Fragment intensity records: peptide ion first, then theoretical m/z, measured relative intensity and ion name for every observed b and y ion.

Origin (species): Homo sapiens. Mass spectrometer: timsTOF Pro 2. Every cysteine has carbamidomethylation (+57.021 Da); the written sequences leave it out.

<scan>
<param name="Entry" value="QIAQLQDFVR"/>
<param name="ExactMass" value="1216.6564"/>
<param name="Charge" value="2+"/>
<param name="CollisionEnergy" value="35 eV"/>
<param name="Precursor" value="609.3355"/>
<mz>1089.6051 976.5211 905.4839 777.4254 682.3882 664.3413 536.2827 421.2558 313.1870 274.1874 242.1499</mz>
<intensity>115 543 999 467 269 527 373 439 192 362 494</intensity>
<ann>"y9+" "y8+" "y7+" "y6+" "b6+" "y5+" "y4+" "y3+" "b3+" "y2+" "b2+"</ann>
</scan>

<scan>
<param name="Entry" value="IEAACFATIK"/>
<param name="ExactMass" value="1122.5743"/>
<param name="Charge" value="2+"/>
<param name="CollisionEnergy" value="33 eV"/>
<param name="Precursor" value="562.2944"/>
<mz>1010.4976 881.4550 864.3920 810.4178 739.3807 579.3501 432.2816 361.2445 314.1711 260.1969 243.1339</mz>
<intensity>515 777 616 919 767 596 838 807 999 474 868</intensity>
<ann>"y9+" "y8+" "b8+" "y7+" "y6+" "y5+" "y4+" "y3+" "b3+" "y2+" "b2+"</ann>
</scan>

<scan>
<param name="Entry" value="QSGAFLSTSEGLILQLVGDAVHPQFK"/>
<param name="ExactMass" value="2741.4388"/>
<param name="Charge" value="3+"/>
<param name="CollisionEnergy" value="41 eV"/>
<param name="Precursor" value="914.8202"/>
<mz>1338.7164 1291.6528 1264.1814 1210.6578 1178.5688 1126.6179 1112.5841 1097.5739 1070.0758 1065.4847 1026.5598 998.5054 976.0360 941.4839 932.5200 867.9987 839.4880 826.4570 792.3887 755.4199 726.4039 669.8619 656.3515 604.3090 549.2905 519.2925 499.7563 491.2249 378.2136 273.1194</mz>
<intensity>319 248 333 163 227 262 347 617 716 298 460 262 326 64 156 602 999 283 595 361 588 609 468 453 411 808 517 503 411 376</intensity>
<ann>"y12+" "b13+" "y24++" "y11+" "b12+" "y21++" "b22++" "y10+" "y20++" "b11+" "y19++" "y9+" "y18++" "y8+" "y17++" "y16++" "y15++" "y7+" "b8+" "y6+" "y13++" "y12++" "y5+" "b6+" "y10++" "y4+" "y9++" "b5+" "y6++" "b3+"</ann>
</scan>

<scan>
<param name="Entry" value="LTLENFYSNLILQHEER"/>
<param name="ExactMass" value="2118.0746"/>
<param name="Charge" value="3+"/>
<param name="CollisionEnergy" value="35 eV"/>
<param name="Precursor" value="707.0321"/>
<mz>1401.7122 1238.6488 1151.6167 1082.5153 1037.5739 1003.5025 952.9787 924.4897 896.4366 881.4404 831.9153 811.4057 774.8939 718.3770 701.3597 698.3217 619.8280 571.3086 570.2631 519.2905 457.2657</mz>
<intensity>605 454 404 424 474 676 939 989 484 404 807 999 827 232 737 737 797 605 686 434 818</intensity>
<ann>"y11+" "y10+" "y9+" "b9+" "y8+" "y16++" "y15++" "y7+" "y14++" "b7+" "y13++" "y6+" "y12++" "b6+" "y11++" "y5+" "y10++" "b5+" "y4+" "y8++" "b4+"</ann>
</scan>

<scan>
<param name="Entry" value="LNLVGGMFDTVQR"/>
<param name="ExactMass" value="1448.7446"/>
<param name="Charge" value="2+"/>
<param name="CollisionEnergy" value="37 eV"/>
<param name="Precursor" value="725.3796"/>
<mz>1336.6678 1222.6249 1109.5408 1010.4724 953.4509 896.4294 832.4386 618.3206 503.2936 440.2867 341.2183 228.1343</mz>
<intensity>90 274 419 239 262 39 165 141 215 231 360 999</intensity>
<ann>"y12+" "y11+" "y10+" "y9+" "y8+" "y7+" "b8+" "y5+" "y4+" "b4+" "b3+" "b2+"</ann>
</scan>

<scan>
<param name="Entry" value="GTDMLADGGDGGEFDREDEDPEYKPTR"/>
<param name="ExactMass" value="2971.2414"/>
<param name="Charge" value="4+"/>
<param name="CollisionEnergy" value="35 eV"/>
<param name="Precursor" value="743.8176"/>
<mz>1192.4991 1134.9856 1106.4749 991.9399 898.9080 890.4730 761.3134 503.2536 501.3144 445.7402</mz>
<intensity>607 868 541 999 486 448 700 775 719 187</intensity>
<ann>"y21++" "y20++" "y19++" "y16++" "y14++" "y7+" "b8+" "y8++" "y4+" "y7++"</ann>
</scan>

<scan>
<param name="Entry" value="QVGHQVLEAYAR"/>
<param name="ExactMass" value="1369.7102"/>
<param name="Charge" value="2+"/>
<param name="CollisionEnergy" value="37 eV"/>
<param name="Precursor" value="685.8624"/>
<mz>1143.5906 949.5101 821.4516 722.3832 609.2991 480.2565</mz>
<intensity>982 525 999 779 982 372</intensity>
<ann>"y10+" "y8+" "y7+" "y6+" "y5+" "y4+"</ann>
</scan>

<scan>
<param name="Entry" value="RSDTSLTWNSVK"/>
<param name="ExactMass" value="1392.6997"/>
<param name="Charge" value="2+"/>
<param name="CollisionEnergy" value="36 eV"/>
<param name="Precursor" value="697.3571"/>
<mz>1247.6014 1150.5739 1148.5331 1061.5011 947.4581 761.3788 734.3832 660.3311 633.3355 547.2471 460.2150 447.2562 359.1674 333.2133</mz>
<intensity>264 609 459 666 425 241 551 769 999 551 678 769 712 678</intensity>
<ann>"b11+" "y10+" "b10+" "b9+" "b8+" "b7+" "y6+" "b6+" "y5+" "b5+" "b4+" "y4+" "b3+" "y3+"</ann>
</scan>

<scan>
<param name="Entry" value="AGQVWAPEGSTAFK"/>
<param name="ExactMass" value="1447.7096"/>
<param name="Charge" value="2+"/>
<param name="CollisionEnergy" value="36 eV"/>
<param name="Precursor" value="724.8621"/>
<mz>1192.5997 1093.5312 907.4520 836.4149 739.3621 613.3093 610.3195 553.2980 542.2722 356.1928 257.1244</mz>
<intensity>339 627 710 537 570 801 479 421 479 999 157</intensity>
<ann>"y11+" "y10+" "y9+" "y8+" "y7+" "b6+" "y6+" "y5+" "b5+" "b4+" "b3+"</ann>
</scan>